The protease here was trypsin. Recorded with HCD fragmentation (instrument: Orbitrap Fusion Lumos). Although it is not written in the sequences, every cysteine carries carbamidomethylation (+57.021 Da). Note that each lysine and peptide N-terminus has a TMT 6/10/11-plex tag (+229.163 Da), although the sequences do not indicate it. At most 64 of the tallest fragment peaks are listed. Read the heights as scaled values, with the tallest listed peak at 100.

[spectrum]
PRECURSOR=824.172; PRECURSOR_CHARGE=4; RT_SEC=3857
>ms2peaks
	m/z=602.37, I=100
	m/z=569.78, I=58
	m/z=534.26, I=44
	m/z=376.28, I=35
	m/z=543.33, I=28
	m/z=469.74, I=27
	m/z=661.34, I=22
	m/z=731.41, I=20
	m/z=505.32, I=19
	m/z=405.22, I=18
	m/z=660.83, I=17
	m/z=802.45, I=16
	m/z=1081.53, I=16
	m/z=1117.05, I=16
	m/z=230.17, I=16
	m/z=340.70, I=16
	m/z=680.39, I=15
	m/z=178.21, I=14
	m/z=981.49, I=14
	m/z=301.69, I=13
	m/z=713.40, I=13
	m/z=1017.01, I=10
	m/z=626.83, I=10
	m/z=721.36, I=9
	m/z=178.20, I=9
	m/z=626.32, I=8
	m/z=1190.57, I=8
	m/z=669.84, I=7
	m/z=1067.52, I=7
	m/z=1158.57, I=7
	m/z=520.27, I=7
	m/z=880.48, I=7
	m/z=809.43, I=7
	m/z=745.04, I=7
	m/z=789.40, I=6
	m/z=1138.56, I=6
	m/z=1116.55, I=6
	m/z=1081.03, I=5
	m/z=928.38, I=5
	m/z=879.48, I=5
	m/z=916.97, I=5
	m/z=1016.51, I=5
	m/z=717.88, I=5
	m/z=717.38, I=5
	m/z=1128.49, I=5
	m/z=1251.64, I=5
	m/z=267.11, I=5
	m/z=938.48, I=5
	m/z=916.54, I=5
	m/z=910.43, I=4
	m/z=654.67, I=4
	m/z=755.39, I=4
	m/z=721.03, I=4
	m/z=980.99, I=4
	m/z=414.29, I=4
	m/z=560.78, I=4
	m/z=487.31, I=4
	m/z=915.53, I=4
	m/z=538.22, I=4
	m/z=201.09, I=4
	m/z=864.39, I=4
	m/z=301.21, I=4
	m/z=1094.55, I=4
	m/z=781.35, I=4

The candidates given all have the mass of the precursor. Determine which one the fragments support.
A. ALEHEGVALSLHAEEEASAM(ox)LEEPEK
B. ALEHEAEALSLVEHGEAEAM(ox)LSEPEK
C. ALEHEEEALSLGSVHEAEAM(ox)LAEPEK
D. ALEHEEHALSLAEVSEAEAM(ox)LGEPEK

The answer is C. The matched b and y ions number 12 for A, 13 for B, 28 for C and 14 for D.

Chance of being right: 0.99
Labelled peaks: y3 (602.37); b8^2 (569.78); b7^2 (534.26); y1 (376.28); b3 (543.33); b6^2 (469.74); b10-H2O^2 iso1 (661.34); y4 (731.41); y2 (505.32); b5^2 (405.22); b10-H2O^2 (660.83); y5 (802.45); intact tag (230.17); b4^2 (340.70); b4 (680.39); y3^2 (301.69); y4-H2O (713.40); b17^2 iso1 (1017.01); b9^2 iso1 (626.83); b18^3 iso1 (721.36); b9^2 (626.32); b10^2 (669.84); b7 (1067.52); b5 (809.43); b13-H2O^2 (789.40); b8 (1138.56); b19^2 (1116.55); b18^2 (1081.03); b17^2 (1016.51); b11-H2O^2 iso1 (717.88); b11-H2O^2 (717.38); b9 (1251.64); internal-EH (267.11); b6 (938.48); b18^3 (721.03); b16^2 (980.99); b2 (414.29); b8-H2O^2 (560.78); y2-H2O (487.31); y6 (915.53); internal-EA (201.09); b1 (301.21)